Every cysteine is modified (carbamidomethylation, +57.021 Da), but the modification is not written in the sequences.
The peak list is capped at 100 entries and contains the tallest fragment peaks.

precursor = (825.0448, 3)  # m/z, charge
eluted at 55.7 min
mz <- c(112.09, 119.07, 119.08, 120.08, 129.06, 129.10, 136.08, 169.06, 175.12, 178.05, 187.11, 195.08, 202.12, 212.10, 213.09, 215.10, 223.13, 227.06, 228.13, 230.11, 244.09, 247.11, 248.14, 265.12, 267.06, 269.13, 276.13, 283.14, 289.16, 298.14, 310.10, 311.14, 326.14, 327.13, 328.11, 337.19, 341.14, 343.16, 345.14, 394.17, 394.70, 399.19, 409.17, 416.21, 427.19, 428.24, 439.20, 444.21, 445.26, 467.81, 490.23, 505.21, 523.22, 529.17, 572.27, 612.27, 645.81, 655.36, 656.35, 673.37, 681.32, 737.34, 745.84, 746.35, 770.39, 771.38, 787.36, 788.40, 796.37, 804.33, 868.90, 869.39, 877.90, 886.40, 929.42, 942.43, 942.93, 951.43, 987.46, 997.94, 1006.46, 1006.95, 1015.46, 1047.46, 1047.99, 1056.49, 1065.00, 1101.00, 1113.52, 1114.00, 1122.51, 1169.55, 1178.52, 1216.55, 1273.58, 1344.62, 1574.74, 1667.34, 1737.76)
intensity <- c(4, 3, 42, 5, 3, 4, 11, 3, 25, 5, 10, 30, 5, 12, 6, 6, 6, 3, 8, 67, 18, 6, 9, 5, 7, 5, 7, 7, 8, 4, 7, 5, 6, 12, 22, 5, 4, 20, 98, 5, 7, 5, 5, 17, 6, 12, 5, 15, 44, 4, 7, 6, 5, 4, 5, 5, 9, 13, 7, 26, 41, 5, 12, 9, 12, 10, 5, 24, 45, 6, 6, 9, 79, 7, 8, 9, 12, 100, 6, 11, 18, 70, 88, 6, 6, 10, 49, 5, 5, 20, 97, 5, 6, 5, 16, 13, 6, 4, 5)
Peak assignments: 175.12 -> y1, 445.26 -> y3, 223.13 -> y3^2, 673.37 -> y5, 337.19 -> y5^2, 788.40 -> y6, 394.70 -> y6^2, 645.81 -> y11^2, 681.32 -> y12^2, 745.84 -> y13^2, 796.37 -> y14^2, 877.90 -> y15^2, 951.43 -> y16^2, 1015.46 -> y17^2, 1065.00 -> y18^2, 1122.51 -> y19^2, 230.11 -> b2, 345.14 -> b3, 444.21 -> b4, 572.27 -> b5, 428.24 -> y3-NH3, 655.36 -> y5-H2O, 656.35 -> y5-NH3, 770.39 -> y6-H2O, 771.38 -> y6-NH3, 886.40 -> y7-NH3, 987.46 -> y8-NH3, 1216.55 -> y10-NH3, 1273.58 -> y11-NH3, 1344.62 -> y12-NH3, 787.36 -> y14-H2O^2, 1737.76 -> y15-NH3, 869.39 -> y15-NH3^2, 942.43 -> y16-H2O^2, 1006.46 -> y17-H2O^2, 1006.95 -> y17-NH3^2, 1056.49 -> y18-NH3^2, 1114.00 -> y19-NH3^2, 212.10 -> b2-H2O, 213.09 -> b2-NH3, 327.13 -> b3-H2O, 328.11 -> b3-NH3, 202.12 -> a2, 416.21 -> a4, 129.06 -> int(AG), 187.11 -> int(DV-CO), 215.10 -> int(DV), 228.13 -> int(VQ), 244.09 -> int(QD), 247.11 -> int(YT-H2O), 248.14 -> int(QF-CO), 265.12 -> int(YT), 276.13 -> int(QF), 283.14 -> int(FY-CO), 311.14 -> int(FY), 343.16 -> int(QDV), 439.20 -> int(QFY), 112.09 -> immonium R-NH3, 120.08 -> immonium F, 136.08 -> immonium Y, 942.93 -> y16-H2O^2 iso1
Top hit: TQDVQFYTEAGTQTDDLDNRR
Probability correct: 99%
Elemental formula: C102H157N31O41; Bonds covered: 13 of 20; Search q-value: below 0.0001; Source protein: FACT complex subunit (FACT140, A0A125YHC4); Order not fixed by the main ion series: T1-Q2, G11-D15, L17-D18, N19-R20

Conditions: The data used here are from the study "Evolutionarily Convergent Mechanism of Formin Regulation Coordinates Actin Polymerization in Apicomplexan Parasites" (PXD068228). Source species: Toxoplasma gondii ME49. The sample: strain: ME49; extract: in-gel tryptic digest. Protease for the digest: trypsin. Analysis was carried out on Orbitrap Eclipse.